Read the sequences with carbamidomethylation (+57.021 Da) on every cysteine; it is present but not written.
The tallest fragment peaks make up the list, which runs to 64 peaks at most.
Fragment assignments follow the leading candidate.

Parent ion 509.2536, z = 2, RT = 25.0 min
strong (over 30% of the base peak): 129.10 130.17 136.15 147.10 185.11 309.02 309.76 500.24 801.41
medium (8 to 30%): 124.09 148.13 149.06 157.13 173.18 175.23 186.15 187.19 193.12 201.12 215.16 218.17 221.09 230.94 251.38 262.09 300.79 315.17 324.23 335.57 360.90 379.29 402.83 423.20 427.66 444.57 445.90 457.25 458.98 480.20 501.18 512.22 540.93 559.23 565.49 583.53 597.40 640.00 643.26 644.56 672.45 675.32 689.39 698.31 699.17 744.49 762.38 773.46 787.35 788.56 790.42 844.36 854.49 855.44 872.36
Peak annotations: 147.10 = y1 +K, 262.09 = y2 +D, 512.22 = y4 +HI, 698.31 = y6 +DA, 854.49 = y8 +GV, 221.09 = b2 +YG, 643.26 = b6, 129.10 = y1-H2O, 193.12 = a2, 500.24 = precursor-H2O^2, 855.44 = y8 M+1
Peptide candidates:
1. YGVDAHIDK, 99%
Chemical formula: C45H68N12O15 | Calculated monoisotopic mass: 1016.4927 Da | Explained intensity: 21% | Bonds covered: 7 of 8 | Protein match: Pyridine nucleotide-disulfide oxidoreductase dimerization region (gorA, I7G0D4) | Protein's organism: Mycolicibacterium smegmatis | Stretches of unproven order: D4-A5

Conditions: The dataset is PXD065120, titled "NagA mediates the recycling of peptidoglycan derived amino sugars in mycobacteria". Organism(s): Mycolicibacterium smegmatis. Sample details: material: whole cells; medium: Middlebrook 7H9; time: mid-exponential phase (OD600 0.8); genotype: nagA deletion mutant. Protein digestion was performed with trypsin. Spectra were acquired on Orbitrap Fusion. Expect fragment mass errors of up to 0.5 m/z.